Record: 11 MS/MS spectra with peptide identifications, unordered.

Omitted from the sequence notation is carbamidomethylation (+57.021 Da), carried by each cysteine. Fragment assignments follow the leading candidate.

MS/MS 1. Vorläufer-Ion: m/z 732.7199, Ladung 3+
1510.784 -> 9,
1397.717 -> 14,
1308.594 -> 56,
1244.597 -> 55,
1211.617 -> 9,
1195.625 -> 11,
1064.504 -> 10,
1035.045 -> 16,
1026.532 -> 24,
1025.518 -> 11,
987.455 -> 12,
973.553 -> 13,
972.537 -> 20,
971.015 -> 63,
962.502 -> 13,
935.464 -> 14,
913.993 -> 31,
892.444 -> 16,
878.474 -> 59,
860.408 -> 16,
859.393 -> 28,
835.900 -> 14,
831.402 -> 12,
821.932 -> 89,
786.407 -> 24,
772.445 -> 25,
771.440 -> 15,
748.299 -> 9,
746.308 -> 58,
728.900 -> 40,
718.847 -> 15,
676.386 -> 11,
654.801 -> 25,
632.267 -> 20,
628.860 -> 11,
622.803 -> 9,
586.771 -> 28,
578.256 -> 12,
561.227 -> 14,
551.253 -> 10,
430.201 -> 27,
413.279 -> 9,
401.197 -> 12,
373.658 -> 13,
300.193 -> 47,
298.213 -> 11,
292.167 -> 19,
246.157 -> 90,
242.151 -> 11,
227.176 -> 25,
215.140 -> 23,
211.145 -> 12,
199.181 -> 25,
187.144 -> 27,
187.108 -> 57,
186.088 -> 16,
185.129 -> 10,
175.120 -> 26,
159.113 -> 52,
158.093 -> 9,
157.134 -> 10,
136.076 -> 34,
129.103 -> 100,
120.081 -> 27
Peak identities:
120.081  immonium F
136.076  immonium Y
158.093  y1-NH3+
159.113  a2+
175.120  y1+
187.108  b2+
246.157  y2+
298.213  LLA internal
300.193  b3+
413.279  b4+
622.803  y11-CH4SO++
654.801  y11++
718.847  y12++
835.900  y14++
892.444  y15++
935.464  y8+
1064.504  y9+
1244.597  y11-CH4SO+
1308.594  y11+
Candidates:
1) SVLLLAYKPM[Oxidation]EGNFEEIAR (prob. 99%)

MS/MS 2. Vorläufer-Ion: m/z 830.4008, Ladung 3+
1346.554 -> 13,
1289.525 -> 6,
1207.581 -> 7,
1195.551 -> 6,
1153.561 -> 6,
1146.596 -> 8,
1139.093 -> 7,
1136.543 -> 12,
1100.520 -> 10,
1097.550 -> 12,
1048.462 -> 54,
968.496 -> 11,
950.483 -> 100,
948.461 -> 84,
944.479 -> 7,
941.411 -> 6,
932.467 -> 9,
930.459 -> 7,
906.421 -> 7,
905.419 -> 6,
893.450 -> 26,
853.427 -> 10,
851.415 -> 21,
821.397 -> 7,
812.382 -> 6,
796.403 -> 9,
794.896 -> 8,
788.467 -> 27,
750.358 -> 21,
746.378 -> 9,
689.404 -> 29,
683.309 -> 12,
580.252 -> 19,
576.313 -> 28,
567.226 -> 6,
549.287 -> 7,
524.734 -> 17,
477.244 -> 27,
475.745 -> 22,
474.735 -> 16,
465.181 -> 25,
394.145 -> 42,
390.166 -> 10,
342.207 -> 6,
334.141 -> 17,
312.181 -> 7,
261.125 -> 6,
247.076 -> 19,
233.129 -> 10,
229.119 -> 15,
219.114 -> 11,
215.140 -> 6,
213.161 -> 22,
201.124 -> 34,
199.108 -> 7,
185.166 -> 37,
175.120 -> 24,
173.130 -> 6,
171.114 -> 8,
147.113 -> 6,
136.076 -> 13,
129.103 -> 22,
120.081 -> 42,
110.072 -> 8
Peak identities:
120.081  immonium F
136.076  immonium Y
175.120  y1+
201.124  a2+
229.119  b2+
342.207  b3+
390.166  PYE internal
474.735  y9++
580.252  y5+
746.378  b6+
750.358  y7+
851.415  y8+
893.450  b7+
930.459  y9-H2O+
948.461  y9+
1136.543  y11+
1153.561  b9+
1207.581  y12+
Candidates:
1) DILKEM[Oxidation]FPYEASTPTGISASCR (prob. 99%)

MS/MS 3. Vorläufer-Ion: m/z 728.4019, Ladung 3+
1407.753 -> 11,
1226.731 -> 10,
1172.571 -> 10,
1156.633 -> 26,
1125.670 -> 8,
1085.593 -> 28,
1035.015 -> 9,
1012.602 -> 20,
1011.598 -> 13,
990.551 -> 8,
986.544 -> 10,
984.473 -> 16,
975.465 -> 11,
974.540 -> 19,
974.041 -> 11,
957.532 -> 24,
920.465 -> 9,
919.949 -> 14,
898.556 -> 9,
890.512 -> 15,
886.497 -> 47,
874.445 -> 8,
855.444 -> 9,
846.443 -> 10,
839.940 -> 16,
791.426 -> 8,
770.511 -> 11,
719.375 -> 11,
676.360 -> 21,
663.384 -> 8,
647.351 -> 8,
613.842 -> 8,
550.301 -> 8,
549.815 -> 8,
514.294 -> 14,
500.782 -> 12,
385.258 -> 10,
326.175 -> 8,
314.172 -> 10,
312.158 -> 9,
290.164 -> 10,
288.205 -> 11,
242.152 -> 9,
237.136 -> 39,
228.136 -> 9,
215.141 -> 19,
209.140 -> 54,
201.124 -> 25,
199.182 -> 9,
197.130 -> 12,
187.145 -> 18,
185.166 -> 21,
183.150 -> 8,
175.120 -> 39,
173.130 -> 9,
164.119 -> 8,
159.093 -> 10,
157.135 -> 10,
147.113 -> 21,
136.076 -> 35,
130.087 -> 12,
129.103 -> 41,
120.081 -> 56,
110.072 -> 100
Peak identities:
110.072  immonium H
120.081  immonium F
159.093  immonium W
175.120  y1+
209.140  a2+
228.136  IN internal
237.136  b2+
290.164  b3-H2O+
314.172  AEL internal
514.294  b9++
549.815  b10++
550.301  b5+
613.842  b11++
647.351  y11++
663.384  b6+
676.360  y5+
886.497  y7+
890.512  b8+
957.532  y8+
974.041  y17++
974.540  y17++ iso1
1085.593  y9+
1156.633  y10+
1407.753  y12+
Candidates:
1) HVAELLINHAQAPIPAWFR (prob. 99%)

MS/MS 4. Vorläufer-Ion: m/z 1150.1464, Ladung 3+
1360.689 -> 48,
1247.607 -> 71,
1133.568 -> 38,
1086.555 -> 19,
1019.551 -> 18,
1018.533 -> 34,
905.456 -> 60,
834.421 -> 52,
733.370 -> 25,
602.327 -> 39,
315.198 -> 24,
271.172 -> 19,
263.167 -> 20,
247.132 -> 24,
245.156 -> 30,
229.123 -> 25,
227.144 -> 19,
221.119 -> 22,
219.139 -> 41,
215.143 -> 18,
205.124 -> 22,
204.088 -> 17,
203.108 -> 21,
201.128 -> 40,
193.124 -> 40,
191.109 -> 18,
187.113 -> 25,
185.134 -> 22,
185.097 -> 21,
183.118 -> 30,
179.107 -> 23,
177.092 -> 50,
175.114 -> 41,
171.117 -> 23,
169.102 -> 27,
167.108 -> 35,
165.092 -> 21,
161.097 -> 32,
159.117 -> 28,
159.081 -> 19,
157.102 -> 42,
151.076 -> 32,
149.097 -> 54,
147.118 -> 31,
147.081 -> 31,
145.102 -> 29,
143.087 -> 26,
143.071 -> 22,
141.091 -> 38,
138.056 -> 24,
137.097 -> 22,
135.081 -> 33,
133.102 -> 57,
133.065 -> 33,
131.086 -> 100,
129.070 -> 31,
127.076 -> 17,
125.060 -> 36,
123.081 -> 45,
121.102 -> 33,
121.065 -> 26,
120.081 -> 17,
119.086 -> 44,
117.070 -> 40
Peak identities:
602.327  y5+
733.370  y6+
834.421  y7+
905.456  y8+
1018.533  y9+
1133.568  y10+
1247.607  y11+
1360.689  y12+
Candidates:
1) DSSPAEECDDCDSCVM[Oxidation]TLLNDLATMGEQLR (prob. 90%)

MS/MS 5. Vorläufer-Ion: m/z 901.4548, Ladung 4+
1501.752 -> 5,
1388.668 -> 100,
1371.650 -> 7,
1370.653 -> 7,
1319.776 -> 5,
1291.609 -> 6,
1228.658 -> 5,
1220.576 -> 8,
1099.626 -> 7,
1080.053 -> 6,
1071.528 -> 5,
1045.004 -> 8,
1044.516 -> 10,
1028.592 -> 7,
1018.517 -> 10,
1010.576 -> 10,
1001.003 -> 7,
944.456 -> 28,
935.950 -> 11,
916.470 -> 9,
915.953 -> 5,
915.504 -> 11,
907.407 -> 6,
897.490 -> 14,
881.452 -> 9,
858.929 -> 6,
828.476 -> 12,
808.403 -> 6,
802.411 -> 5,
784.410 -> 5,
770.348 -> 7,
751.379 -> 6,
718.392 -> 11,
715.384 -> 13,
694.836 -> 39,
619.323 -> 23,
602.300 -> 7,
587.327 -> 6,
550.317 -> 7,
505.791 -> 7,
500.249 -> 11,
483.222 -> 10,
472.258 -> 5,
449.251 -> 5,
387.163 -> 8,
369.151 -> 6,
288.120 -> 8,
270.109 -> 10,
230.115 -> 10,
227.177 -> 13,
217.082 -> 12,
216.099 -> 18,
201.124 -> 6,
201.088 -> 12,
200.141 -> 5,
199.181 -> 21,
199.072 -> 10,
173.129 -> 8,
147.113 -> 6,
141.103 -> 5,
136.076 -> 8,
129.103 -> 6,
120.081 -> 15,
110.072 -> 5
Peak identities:
110.072  immonium H
120.081  immonium F
129.103  y1-H2O+
136.076  immonium Y
147.113  y1+
173.129  LS-CO internal
199.072  ES-H2O internal
199.181  a2+
201.088  AE internal
201.124  LS internal
216.099  NT internal
217.082  ES internal
227.177  b2+
230.115  TQ internal
270.109  AES-H2O internal
288.120  AES internal
387.163  GNTN internal
587.327  b5+
602.300  y6-NH3+
619.323  y6+
694.836  y13++
715.384  b6+
718.392  y7+
751.379  y14++
808.403  y15++
828.476  b7+
858.929  y16++
881.452  y8+
897.490  b8-H2O+
915.504  b8+
915.953  y17++
935.950  y18-NH3++
944.456  y18++
1001.003  y19++
1010.576  b9-H2O+
1018.517  y9+
1028.592  b9+
1044.516  y20++
1071.528  y21-NH3++
1099.626  b10+
1220.576  y11+
1228.658  b11+
1291.609  y12+
1370.653  y13-H2O+
1371.650  y13-NH3+
1388.668  y13+
1501.752  y14+
Candidates:
1) LITQMQLSLAESEASLGNTNIPASDHYVGPNGFK (prob. 99%)

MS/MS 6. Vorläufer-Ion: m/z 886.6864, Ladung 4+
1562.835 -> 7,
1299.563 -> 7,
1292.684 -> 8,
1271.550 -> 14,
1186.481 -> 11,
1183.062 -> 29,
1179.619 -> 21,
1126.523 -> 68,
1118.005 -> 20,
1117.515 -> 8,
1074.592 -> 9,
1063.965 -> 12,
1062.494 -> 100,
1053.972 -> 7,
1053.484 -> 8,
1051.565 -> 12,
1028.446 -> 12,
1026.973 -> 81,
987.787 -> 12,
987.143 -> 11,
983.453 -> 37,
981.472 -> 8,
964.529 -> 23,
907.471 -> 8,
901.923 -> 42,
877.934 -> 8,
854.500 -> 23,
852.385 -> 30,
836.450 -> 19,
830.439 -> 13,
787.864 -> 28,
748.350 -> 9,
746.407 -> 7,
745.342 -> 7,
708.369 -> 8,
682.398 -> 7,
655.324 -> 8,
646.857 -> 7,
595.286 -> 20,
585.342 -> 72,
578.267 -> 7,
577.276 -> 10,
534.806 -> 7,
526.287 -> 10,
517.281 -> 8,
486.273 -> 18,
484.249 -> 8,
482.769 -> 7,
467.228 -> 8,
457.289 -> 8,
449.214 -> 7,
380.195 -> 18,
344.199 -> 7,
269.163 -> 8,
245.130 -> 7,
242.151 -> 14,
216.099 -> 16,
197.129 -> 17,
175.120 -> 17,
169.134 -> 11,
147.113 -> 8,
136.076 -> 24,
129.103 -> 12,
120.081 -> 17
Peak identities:
120.081  immonium F
136.076  immonium Y
169.134  a2+
175.120  y1+
197.129  b2+
216.099  QS internal
242.151  LQ internal
245.130  PF internal
344.199  b3+
380.195  QPPG internal
457.289  b4+
467.228  PPGQS internal
486.273  PFLQ internal
585.342  b5+
595.286  PPGQSQ internal
655.324  y5+
682.398  b6+
787.864  y13++
852.385  y14++
901.923  y15++
964.529  b9+
983.453  y16++
987.143  y26+++
1026.973  y17++
1051.565  b10+
1053.484  y18-H2O++
1053.972  y18-NH3++
1062.494  y18++
1117.515  y19-H2O++
1118.005  y19-NH3++
1126.523  y19++
1179.619  b11+
1183.062  y20++
1271.550  y11+
Candidates:
1) VPFLQPPGQSQLQASYVEFRPSQGCSPGYYR (prob. 90%)
2) PVFLQPPGQSQLQASYVEFRPSQGCSPGYYR (prob. 10%)
Two adjacent residues could be the other way round.

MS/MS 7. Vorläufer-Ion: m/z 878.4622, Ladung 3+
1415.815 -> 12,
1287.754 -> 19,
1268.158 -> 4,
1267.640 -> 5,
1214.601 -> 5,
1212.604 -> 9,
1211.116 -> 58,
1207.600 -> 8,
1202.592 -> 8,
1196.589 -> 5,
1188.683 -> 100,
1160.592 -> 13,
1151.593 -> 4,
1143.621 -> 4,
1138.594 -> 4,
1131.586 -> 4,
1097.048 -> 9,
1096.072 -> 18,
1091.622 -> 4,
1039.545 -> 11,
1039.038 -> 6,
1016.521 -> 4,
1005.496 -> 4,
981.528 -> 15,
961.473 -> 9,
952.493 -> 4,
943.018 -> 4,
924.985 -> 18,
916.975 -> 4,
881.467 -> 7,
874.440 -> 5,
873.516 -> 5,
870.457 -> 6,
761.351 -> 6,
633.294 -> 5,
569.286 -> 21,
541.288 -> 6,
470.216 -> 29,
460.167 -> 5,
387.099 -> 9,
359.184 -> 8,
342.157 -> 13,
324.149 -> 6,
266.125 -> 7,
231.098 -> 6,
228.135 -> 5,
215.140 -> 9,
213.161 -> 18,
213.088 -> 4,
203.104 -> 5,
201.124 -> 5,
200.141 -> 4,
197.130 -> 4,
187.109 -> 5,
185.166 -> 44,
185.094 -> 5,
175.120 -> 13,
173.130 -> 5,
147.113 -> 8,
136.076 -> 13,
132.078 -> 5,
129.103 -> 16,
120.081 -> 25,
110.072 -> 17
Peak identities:
120.081  immonium F
175.120  y1+
185.166  a2+
213.161  b2+
460.167  TEND internal
633.294  y5+
761.351  y6+
874.440  y7+
881.467  y15++
924.985  y16++
961.473  y8+
981.528  y17++
1039.038  y18++
1039.545  y18++ iso1
1096.072  y19++
1151.593  y20-H2O++
1160.592  y20++
1202.592  y21-NH3++
1207.600  y10+
1211.116  y21++
1267.640  y22++
Candidates:
1) VITENDISGIRLDFVSLQQENSR (prob. 99%)

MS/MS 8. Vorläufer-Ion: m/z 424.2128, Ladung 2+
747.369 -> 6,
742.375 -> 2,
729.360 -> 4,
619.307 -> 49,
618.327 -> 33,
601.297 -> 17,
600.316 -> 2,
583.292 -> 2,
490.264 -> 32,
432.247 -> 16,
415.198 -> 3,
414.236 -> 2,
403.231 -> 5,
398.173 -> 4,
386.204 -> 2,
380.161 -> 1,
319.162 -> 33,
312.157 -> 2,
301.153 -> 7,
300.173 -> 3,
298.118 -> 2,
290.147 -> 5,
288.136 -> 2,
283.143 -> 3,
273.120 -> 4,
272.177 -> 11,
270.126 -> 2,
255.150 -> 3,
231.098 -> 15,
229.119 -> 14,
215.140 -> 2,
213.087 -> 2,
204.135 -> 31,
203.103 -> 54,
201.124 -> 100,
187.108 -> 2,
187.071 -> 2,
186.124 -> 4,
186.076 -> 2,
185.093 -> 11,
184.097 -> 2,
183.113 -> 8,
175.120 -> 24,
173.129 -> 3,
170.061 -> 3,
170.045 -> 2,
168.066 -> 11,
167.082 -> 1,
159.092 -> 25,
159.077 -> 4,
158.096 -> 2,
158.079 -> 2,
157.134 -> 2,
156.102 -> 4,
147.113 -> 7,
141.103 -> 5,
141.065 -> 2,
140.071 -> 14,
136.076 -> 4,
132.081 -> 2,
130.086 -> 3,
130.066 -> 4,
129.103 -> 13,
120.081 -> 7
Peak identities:
175.120  y1+
201.124  a2+
229.119  b2+
273.120  y2-NH3+
290.147  y2+
301.153  y5-H2O++
386.204  y3-NH3+
403.231  y3+
490.264  y4+
601.297  y5-H2O+
619.307  y5+
Candidates:
1) DLESLDR (prob. 99%)

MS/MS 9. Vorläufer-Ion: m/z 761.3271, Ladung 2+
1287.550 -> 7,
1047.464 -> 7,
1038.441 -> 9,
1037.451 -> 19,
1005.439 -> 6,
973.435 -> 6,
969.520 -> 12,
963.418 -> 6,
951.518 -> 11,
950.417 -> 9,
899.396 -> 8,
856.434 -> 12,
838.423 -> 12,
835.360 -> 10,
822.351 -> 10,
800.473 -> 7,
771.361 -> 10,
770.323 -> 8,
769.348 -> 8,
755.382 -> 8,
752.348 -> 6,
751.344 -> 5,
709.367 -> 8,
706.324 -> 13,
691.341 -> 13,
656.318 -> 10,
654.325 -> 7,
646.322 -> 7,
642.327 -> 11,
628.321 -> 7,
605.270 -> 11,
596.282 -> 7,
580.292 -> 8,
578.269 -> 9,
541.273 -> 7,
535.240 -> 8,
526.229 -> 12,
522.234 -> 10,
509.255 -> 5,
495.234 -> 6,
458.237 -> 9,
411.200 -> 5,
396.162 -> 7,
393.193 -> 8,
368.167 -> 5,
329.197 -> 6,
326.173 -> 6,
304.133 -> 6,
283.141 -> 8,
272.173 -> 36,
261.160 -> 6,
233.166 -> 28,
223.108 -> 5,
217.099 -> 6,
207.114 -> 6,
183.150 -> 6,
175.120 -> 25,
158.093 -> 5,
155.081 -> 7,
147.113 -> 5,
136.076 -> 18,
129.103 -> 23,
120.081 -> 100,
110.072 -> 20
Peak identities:
120.081  immonium F
136.076  immonium Y
158.093  y1-NH3+
175.120  y1+
207.114  a2+
217.099  b2-H2O+
304.133  b3-H2O+
950.417  y7+
1037.451  y8+
1287.550  y10+
Candidates:
1) FSSYSQMENWSR (prob. 90%)

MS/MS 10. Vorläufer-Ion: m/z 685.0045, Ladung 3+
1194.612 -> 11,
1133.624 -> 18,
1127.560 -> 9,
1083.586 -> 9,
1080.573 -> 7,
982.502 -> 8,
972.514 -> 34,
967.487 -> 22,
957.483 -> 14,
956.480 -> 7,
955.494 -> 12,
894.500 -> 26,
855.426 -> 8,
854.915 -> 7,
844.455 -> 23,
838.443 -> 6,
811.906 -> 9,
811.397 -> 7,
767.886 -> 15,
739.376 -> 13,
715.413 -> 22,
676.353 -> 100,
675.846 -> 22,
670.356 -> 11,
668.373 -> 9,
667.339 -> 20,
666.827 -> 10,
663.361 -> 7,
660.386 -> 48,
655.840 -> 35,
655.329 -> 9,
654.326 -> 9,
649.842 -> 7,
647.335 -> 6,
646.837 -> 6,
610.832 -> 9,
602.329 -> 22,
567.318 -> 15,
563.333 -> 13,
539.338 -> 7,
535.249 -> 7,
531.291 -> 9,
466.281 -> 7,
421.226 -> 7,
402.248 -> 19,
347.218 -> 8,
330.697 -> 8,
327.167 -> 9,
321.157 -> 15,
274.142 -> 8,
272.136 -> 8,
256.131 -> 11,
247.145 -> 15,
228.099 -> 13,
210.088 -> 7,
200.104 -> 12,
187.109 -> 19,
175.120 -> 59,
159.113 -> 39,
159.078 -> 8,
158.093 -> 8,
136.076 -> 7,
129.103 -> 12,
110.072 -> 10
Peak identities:
110.072  immonium H
158.093  y1-NH3+
159.113  a2+
175.120  y1+
187.109  b2+
256.131  b3-H2O+
274.142  b3+
327.167  b4-H2O+
330.697  y6++
466.281  y4+
563.333  y5+
567.318  y11++
610.832  y12++
660.386  y6+
739.376  y14++
767.886  y15++
811.397  y16++
811.906  y16++ iso1
854.915  y17++
894.500  y8+
1133.624  y11+
Candidates:
1) SVSASSGPCSPAAPHPPPPPR (prob. 99%)

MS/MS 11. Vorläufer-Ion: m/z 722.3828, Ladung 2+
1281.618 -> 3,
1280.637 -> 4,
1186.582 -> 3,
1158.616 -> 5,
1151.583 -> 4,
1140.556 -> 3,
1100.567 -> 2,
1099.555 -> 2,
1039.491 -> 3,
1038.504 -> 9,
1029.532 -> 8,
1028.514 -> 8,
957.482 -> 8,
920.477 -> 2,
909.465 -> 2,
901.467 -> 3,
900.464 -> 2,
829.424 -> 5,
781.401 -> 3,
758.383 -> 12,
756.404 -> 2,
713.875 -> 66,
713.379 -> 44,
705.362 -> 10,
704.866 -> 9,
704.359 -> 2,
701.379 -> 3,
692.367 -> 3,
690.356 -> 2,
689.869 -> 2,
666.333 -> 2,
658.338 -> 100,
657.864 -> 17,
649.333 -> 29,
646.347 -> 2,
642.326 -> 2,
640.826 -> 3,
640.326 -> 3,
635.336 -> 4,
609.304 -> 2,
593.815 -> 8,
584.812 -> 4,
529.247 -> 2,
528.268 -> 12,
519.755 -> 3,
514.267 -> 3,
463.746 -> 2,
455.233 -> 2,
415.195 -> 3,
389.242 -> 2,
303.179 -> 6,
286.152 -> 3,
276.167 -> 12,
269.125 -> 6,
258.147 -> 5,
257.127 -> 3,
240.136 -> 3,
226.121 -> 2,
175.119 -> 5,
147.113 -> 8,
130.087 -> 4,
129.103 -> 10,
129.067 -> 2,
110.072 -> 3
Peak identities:
129.103  y1-H2O+
130.087  y1-NH3+
147.113  y1+
258.147  y2-H2O+
269.125  b2-NH3+
286.152  b2+
389.242  y3+
415.195  b3+
455.233  b7-NH3++
463.746  b7++
519.755  b8-NH3++
528.268  b8++
584.812  b9++
640.326  b10-H2O++
640.826  b10-NH3++
642.326  b5+
646.347  y5+
649.333  b10++
657.864  y10++
713.379  p-H2O++
713.875  p-NH3++
781.401  b6-NH3+
909.465  b7-NH3+
1038.504  b8-NH3+
1151.583  b9-NH3+
1158.616  y9+
1280.637  b10-NH3+
Candidates:
1) ERENLRQEIEK (prob. 99%)

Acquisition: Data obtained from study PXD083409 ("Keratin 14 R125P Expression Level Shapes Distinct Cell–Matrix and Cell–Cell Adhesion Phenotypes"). Sampled organism(s): Homo sapiens. Cells grown 72 h, crosslinked with DTBP, lysed in RIPA, cell bodies washed off, adhesion complexes scraped, acetone-precipitated, in-gel trypsin digested; nanoLC-MS/MS (UltiMate 3000, Q Exactive HF, 60 min gradient), Mascot/Scaffold spectral counting. Conditions of this sample: material: integrin adhesion complexes from keratinocytes; time: 72 h culture; extract: DTBP-crosslinked integrin adhesion complex isolation, in-gel trypsin digestion. Digestion enzyme: trypsin. Which instrument? Q Exactive HF.